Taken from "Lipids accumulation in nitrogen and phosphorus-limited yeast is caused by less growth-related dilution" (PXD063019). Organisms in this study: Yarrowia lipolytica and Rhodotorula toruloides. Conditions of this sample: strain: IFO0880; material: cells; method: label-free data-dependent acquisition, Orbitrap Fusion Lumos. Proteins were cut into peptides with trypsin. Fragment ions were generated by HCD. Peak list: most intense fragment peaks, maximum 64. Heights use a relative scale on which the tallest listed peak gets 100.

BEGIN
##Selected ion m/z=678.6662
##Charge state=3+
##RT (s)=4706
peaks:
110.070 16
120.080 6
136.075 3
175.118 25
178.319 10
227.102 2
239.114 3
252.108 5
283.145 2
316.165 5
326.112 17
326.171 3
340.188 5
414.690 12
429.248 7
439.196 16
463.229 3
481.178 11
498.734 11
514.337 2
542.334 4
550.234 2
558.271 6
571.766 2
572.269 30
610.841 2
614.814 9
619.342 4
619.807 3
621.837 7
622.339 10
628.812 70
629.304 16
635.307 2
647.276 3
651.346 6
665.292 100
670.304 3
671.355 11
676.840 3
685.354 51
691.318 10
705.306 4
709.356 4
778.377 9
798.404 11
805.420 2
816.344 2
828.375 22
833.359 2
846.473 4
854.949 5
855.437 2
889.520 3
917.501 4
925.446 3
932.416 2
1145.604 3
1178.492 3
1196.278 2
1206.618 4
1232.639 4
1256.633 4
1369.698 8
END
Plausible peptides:
- HNNDPLHPAFLIPELC(triox)R: probable
Modified residues: trioxidation on C16
Formula: C89H136N26O27S
Error: -1.0 ppm
Share of listed intensity explained: 77%
Bonds covered: 11 of 16
From protein: Methylthioribulose-1-phosphate dehydratase (MDE1, A0A061AKI3)
Position in protein: 20-36
Organism: Rhodotorula toruloides
Fragment annotation:
y1 +R: 175.118
y2 +C(triox): 326.112
y3 +L: 439.196
y5 +PE: 665.292
y6 +I: 778.377
y10: 1206.618
b2 +HN: 252.108
b4 +ND: 481.178
b6 +PL: 691.318
b7 +H: 828.375
b7++: 414.690
b9++ +PA: 498.734
b10++ +F: 572.269
b11++ +L: 628.812
b12 +I: 1369.698
b12++: 685.354
b14++ +PE: 798.404
b15++ +L: 854.949
y4-H2O: 550.234
y5-H2O: 647.276
b11-H2O++: 619.807
b12-NH3++: 676.840
int PE: 227.102
int PAF: 316.165
int DPL: 326.171
int IPE: 340.188
int PAFL: 429.248
int DPLH: 463.229
int PAFLI: 542.334
Imm-H: 110.070
Imm-F: 120.080